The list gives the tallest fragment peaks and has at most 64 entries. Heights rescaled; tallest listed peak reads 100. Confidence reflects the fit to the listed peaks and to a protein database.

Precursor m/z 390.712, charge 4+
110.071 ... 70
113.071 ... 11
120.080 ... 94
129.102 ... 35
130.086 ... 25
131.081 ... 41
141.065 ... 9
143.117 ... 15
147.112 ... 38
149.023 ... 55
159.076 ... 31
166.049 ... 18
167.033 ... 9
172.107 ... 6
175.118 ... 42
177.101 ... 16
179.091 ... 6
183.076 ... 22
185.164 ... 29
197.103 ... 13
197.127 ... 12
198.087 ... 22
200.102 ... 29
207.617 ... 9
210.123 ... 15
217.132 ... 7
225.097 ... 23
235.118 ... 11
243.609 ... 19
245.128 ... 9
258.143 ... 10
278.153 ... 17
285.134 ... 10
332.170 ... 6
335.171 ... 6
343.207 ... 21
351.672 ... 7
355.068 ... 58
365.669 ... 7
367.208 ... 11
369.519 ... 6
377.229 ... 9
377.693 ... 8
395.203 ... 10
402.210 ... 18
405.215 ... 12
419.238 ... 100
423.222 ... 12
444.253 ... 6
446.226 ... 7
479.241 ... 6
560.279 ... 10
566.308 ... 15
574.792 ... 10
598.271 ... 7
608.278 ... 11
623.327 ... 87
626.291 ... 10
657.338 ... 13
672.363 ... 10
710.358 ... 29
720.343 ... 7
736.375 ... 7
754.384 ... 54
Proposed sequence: AQLVGLSHPPHFEK (99%)
Formula: C72H110N20O19
Theoretical neutral mass: 1558.8256 Da
Share of listed intensity explained: 36%
Backbone bonds with an ion: 8 of 13
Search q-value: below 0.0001
Protein match: Anthranilate phosphoribosyltransferase (trpD, A0A0K2G7C8)
Protein's organism: Nitrospira moscoviensis
Ions assigned:
m/z 110.071: imm(H)
m/z 120.080: imm(F)
m/z 129.102: y1-H2O
m/z 130.086: y1-NH3
m/z 147.112: y1
m/z 172.107: a2
m/z 183.076: b2-NH3
m/z 200.102: b2
m/z 258.143: y2-H2O
m/z 332.170: internal-HPP
m/z 377.693: y6 2+
m/z 395.203: internal-GLSH
m/z 405.215: y3-H2O
m/z 423.222: y3
m/z 446.226: y7 2+
m/z 479.241: internal-PPHF
m/z 560.279: y4
m/z 574.792: y10 2+
m/z 608.278: internal-PPHFE
m/z 657.338: y5
m/z 736.375: y6-H2O
m/z 754.384: y6
Probably co-isolated: ASGFPFR/2 at m/z 391.20, with b2 159.076, y1 175.118, y3 419.238, y4 566.308, y5 623.327, y6 710.358

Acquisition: Biological source: Nitrospira moscoviensis. Experimental condition: run type: fraction series; strain: M-1; genome: NZ_CP011801.1; material: cells; medium: NOB mineral salts medium with nitrite; setting: membrane bioreactor, steady state; extract: soluble protein fraction, high pH reversed-phase fractionated; fraction: high pH fraction 6. Proteolysis: trypsin. The data come from Q Exactive.